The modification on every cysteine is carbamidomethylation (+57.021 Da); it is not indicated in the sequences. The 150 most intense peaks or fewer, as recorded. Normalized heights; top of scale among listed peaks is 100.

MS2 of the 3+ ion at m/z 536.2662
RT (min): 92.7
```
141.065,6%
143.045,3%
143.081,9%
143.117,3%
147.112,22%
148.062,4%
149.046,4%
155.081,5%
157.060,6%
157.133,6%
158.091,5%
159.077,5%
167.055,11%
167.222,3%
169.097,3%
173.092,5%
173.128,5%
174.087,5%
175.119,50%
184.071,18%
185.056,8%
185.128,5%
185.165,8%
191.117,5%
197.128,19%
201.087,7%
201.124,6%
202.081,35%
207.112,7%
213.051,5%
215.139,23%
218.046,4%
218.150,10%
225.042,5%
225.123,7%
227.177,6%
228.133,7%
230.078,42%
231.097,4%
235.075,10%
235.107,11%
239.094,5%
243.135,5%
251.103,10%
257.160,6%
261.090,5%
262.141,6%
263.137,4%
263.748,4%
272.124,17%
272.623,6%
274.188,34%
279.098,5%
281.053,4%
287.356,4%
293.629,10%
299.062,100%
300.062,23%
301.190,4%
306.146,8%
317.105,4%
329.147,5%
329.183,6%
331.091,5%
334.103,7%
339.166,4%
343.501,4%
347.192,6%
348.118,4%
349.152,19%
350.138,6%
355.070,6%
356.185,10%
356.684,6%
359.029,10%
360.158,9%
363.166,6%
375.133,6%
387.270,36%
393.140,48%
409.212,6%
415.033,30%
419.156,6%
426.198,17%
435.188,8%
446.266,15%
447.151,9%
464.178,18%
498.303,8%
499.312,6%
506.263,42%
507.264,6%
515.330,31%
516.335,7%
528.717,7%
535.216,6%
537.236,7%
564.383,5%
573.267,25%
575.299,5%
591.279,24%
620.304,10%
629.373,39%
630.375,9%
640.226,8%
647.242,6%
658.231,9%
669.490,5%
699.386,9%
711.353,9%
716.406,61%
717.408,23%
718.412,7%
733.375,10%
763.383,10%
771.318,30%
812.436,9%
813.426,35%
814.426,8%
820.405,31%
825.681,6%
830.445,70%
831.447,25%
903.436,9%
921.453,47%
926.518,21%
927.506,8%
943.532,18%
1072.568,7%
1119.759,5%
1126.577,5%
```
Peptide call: NDYAAELNSNQLVR (99%)
Theoretical neutral mass: 1605.7747 Da
Precursor mass error: +1.3 ppm
Explained intensity: 47%
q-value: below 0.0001
Source protein: Uncharacterized protein (Bd3604, Q6MHE5)
Residues: 142-155
Taxon: Bdellovibrio bacteriovorus
Order not shown by the fragments: N1-D2
Fragment annotation:
y7: 830.445
y6: 716.406
y1: 175.119
b3: 393.140
b2: 230.078
y5: 629.373
y3: 387.270
a2: 202.081
y7-NH3: 813.426
y2: 274.188
y4: 515.330
y7 M+1: 831.447
int EL-CO: 215.139
y6 M+1: 717.408
y8: 943.532
b4: 464.178
int AAE: 272.124
int YA: 235.107
int DY-CO: 251.103
int AA: 143.081
b4-NH3: 447.151
y6-NH3: 699.386
y5 M+1: 630.375
y7-H2O: 812.436
int YAA: 306.146
y4-NH3: 498.303
y7-NH3 M+1: 814.426
int YAAE: 435.188
int AE: 201.087
int YA-CO: 207.112
y6 M+2: 718.412
y4 M+1: 516.335
int EL-H2O: 225.123
int LN: 228.133
y9: 1072.568
y2-NH3: 257.160
int DYA: 350.138
b3-H2O: 375.133
y10-NH3: 1126.577
int AE-CO: 173.092
int DY: 279.098
b2-NH3: 213.051
int EL: 243.135
y1-NH3: 158.091

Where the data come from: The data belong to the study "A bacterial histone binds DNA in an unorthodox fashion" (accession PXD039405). Recorded for this sample: organism: Bdellovibrio bacteriovorus; material: cells; extract: whole cell extract; method: Q Exactive, HCD, 120 min gradient. The sample was digested using trypsin. Fragmentation was done with HCD.